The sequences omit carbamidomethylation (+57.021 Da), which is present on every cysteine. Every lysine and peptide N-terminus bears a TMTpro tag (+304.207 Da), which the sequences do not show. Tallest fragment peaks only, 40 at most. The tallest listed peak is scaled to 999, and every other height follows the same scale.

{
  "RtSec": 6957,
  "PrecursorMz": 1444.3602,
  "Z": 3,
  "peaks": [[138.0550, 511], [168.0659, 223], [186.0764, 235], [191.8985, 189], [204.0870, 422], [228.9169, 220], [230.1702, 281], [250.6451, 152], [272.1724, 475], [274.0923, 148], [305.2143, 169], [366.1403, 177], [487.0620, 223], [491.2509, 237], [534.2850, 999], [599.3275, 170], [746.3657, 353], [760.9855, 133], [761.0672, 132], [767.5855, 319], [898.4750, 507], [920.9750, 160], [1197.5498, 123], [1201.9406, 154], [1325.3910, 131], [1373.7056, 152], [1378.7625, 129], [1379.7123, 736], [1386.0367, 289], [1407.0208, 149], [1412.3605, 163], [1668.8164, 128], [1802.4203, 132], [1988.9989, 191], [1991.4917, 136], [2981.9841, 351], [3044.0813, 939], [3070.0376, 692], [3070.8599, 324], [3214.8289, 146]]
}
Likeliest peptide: NDPDAGKEFEQIEQLKS[+79.9663]DDS[+79.9663]NGIENNVPR
Chance of being right: 0.60
Annotation: 272.1724 is y2, 305.2143 is cleaved tag, 534.2850 is b2, 599.3275 is y5, 746.3657 is b4, 898.4750 is y8

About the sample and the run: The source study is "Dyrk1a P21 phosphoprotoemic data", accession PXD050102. The sample material stems from Mus musculus. Digestion: trypsin. Instrument: Orbitrap Fusion, HCD.